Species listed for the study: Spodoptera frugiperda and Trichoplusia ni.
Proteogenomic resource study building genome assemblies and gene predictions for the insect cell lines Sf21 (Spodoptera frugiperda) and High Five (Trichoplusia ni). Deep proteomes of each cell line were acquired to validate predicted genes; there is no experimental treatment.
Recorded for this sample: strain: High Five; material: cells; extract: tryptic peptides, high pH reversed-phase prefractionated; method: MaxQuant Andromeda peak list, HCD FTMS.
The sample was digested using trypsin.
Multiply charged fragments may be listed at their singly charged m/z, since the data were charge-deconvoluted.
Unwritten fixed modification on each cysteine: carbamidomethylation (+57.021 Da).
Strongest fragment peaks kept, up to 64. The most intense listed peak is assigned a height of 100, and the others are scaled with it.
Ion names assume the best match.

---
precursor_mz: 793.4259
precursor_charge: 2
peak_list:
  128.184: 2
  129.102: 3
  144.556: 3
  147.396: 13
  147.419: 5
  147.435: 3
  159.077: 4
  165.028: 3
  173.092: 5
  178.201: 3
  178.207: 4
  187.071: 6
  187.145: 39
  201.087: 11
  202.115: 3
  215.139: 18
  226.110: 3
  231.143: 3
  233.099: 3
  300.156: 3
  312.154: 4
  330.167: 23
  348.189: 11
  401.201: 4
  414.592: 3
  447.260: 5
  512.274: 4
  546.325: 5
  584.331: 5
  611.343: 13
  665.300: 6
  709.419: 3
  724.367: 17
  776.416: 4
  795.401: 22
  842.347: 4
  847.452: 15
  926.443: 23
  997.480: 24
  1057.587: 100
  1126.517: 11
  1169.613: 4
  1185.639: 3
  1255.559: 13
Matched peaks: 129.102 y(1)-18, 159.077 int(DA-28), 173.092 int(AE-28), 187.071 int(DA), 187.145 a(2), 201.087 int(AE), 215.139 b(2), 300.156 int(LDA), 312.154 b(3)-18, 330.167 b(3), 348.189 y(3), 401.201 b(4), 447.260 y(4), 512.274 int(PIAET), 546.325 y(5), 584.331 y(11)-18^2+, 611.343 int(PIAETV), 776.416 y(7), 847.452 y(8), 1057.587 y(10), 1185.639 y(11)
First choice: TLDAQPIAETVVSNK
Match probability: 99%
Molecular formula: C68H116N18O25; Calculated mass: 1584.8359 Da; Bond coverage: 9 of 14; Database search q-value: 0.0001; Protein match: NTF2-related export protein (LOC113498689, A0A7E5W2T7); Neutral mass: 1584.837 Da; Residues the ladder does not order: T1-L2, P6-I7, E9-T10, S13-K15